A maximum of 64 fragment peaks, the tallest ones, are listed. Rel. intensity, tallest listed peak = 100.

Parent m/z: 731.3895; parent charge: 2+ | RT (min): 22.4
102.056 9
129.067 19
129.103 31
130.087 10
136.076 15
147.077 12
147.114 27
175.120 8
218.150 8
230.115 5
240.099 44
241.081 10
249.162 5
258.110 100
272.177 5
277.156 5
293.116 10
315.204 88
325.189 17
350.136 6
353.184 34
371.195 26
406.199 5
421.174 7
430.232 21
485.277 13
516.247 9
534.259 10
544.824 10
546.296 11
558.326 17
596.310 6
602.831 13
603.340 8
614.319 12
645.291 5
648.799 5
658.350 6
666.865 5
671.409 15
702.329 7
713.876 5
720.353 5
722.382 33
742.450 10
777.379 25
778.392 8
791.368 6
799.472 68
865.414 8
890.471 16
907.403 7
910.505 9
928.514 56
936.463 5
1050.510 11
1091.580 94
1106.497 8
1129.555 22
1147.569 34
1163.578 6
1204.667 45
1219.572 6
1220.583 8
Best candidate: EQIYEGAIKDPAK
Conf.: 0.99
Theoretical neutral mass: 1460.7511 Da | Share of listed intensity explained: 81% | Bond coverage: 12 of 12 | Organism: Acididesulfobacillus acetoxydans | Precursor neutral mass: 1460.764 Da | Cleavage: one end was not made by the enzyme | Order not fixed by the main ion series: none
Fragment annotation:
m/z 258.110: b2
m/z 1091.580: y10
m/z 315.204: y3
m/z 799.472: y8
m/z 928.514: y9
m/z 1204.667: y11
m/z 240.099: b2-H2O
m/z 1147.569: b10
m/z 353.184: b3-H2O
m/z 722.382: precursor-H2O++
m/z 129.103: y1-H2O
m/z 147.114: y1
m/z 371.195: b3
m/z 1129.555: b10-H2O
m/z 430.232: y4
m/z 129.067: internal-GA
m/z 558.326: y5
m/z 671.409: y6
m/z 136.076: immonium Y
m/z 602.831: y11++
m/z 546.296: y10++
m/z 241.081: b2-NH3
m/z 293.116: internal-YE
m/z 534.259: b4
m/z 130.087: y1-NH3
m/z 742.450: y7
m/z 102.056: a1
m/z 910.505: y9-H2O
m/z 516.247: b4-H2O
m/z 218.150: y2
m/z 421.174: internal-YEGA
m/z 658.350: y12-NH3++
m/z 350.136: internal-YEG
m/z 791.368: b7
m/z 406.199: internal-IYE
m/z 666.865: y12++
m/z 645.291: b5-H2O
m/z 249.162: internal-IY-CO
m/z 277.156: internal-IY
m/z 230.115: a2

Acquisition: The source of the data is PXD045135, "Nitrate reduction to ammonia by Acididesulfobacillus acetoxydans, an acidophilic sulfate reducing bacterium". In terms of species, the sample is from Acididesulfobacillus acetoxydans. The sample: strain: DSM 29876; material: cells; medium: anoxic basal medium with glycerol and yeast extract; time: mid-exponential phase; treatment: nitrate as electron acceptor (20 mM nitrate). The proteins underwent trypsin digestion. Mass spectrometer Orbitrap Exploris 480, fragmentation HCD.